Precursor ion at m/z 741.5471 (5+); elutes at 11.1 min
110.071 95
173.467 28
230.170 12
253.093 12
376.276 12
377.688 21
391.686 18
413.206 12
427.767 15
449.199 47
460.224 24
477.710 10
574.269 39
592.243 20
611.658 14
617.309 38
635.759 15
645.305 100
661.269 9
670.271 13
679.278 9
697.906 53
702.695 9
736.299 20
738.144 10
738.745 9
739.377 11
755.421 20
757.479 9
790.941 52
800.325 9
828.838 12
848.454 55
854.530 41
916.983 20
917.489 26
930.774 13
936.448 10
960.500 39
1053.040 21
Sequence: (+229.16)-DDNAHDGGGDSSNQGQSHDADQQQRPPQGVK(+229.16)
Assignment confidence: 99%
Elemental formula: C142[13C]8H233N49[15N]2O59
Monoisotopic mass: 3702.7009 Da
Matched intensity: 88%
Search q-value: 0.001
Protein's organism: Chaetomium thermophilum
Neutral mass: 3702.699 Da
Fragment annotation:
110.071 95 immonium H
173.467 28 ?
230.170 12 whole tag
253.093 12 int(HD)
376.276 12 y1
377.688 21 ?
391.686 18 b5++
413.206 12 ?
427.767 15 y6++
449.199 47 b6++
460.224 24 b2
477.710 10 b7++
574.269 39 b3
592.243 20 b10++
611.658 14 y14+++
617.309 38 a4
635.759 15 b11++
645.305 100 b4
661.269 9 ?
670.271 13 ?
679.278 9 b12++
697.906 53 y10++
702.695 9 ?
736.299 20 b13++
738.144 10 parent-NH3^5
738.745 9 ?
739.377 11 ?
755.421 20 y11++
757.479 9 y5
790.941 52 y12++
800.325 9 b14++
828.838 12 b15++
848.454 55 y13++
854.530 41 y6
916.983 20 y14++
917.489 26 y14++ isotope
930.774 13 ?
936.448 10 y25+++
960.500 39 y15++
1053.040 21 y17++

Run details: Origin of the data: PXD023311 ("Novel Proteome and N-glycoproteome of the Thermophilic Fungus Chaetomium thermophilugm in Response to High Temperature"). Taxon: Thermochaetoides thermophila. The study asks how the thermophilic fungus Chaetomium thermophilum adapts to high temperature. Mycelia grown for 3 days at the minimum, optimum and maximum growth temperatures (30, 50 and 55 °C) were compared by TMT-labelled quantitative proteomics and HILIC-enriched N-glycoproteomics. Proteolysis was carried out with trypsin. Instrument and fragmentation method: Q Exactive Plus, HCD.